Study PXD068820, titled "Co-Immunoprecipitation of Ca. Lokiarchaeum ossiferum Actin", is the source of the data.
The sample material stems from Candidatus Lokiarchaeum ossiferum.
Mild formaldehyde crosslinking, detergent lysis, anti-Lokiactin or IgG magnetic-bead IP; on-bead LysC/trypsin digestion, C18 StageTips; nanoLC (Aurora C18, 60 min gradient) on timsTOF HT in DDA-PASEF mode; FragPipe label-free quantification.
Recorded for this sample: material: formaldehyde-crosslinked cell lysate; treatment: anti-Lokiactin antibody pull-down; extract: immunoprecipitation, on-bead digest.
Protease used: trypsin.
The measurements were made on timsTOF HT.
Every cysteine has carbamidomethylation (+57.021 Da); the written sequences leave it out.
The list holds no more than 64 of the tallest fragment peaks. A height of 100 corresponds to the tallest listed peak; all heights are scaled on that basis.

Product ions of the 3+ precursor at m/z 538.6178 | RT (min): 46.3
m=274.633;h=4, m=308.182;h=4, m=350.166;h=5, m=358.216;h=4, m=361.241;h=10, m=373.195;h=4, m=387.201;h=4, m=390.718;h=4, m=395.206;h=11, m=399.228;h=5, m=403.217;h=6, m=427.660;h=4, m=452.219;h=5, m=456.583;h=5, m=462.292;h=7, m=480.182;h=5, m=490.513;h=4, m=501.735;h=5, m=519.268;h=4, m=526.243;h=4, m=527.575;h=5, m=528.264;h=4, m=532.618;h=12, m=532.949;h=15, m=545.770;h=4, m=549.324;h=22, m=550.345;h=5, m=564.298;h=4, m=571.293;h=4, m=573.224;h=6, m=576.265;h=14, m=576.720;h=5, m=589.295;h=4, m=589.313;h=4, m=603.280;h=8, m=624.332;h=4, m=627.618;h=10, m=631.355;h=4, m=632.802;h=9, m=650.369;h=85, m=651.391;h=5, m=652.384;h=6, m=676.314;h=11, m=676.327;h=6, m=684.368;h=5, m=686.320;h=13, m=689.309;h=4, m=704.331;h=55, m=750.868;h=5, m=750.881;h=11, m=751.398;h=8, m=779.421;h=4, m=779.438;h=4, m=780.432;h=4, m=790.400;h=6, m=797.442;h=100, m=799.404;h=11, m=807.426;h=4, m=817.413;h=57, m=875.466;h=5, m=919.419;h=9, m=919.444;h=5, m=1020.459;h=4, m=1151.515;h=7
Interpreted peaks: y3 = 361.241, y7(2+) = 399.228, internal-TSTL = 403.217, y4 = 462.292, parent-H2O(3+) = 532.618, parent-NH3(3+) = 532.949, y5 = 549.324, b5 = 603.280, y6 = 650.369, y12-H2O(2+) = 684.368, b6-H2O = 686.320, b6 = 704.331, y13(2+) = 750.881, y7-H2O = 779.438, y7 = 797.442, b7-H2O = 799.404, parent(2+) = 807.426, b7 = 817.413
Peptide: IDKMDTLFTSTLTK
Assignment confidence: near certain, 99%
Formula: C71H120N16O24S; Calculated mass: 1612.8382 Da; Error: -4.1 ppm; Bond coverage: 8 of 13; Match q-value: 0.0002; Protein: Chromosome partition protein Smc (NEF87_002809, A0ABY6HSN6); Residues whose order the peaks leave open: D2-D5, L12-K14